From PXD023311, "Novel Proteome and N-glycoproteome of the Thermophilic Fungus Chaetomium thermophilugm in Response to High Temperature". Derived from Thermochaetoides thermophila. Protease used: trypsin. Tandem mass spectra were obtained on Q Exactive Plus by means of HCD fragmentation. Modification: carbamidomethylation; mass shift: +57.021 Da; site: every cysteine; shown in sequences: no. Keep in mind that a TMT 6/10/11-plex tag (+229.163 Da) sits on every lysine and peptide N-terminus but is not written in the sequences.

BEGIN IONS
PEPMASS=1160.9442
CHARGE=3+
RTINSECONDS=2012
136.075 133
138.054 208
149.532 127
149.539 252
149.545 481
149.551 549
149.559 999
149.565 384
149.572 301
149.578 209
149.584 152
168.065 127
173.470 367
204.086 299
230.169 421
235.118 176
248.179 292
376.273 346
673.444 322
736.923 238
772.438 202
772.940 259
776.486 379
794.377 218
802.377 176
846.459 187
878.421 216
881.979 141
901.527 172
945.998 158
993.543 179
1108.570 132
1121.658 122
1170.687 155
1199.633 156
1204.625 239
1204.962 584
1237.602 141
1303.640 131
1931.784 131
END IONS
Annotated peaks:
* 230.169 = whole tag
* 376.273 = y1
* 736.923 = b9++
* 772.438 = b10++
* 772.940 = b10++ M+1
* 993.543 = b14-NH3++
Peptide: DKIEQALSEAM(ox)AQLEIEDSTADELK
ID confidence: 60%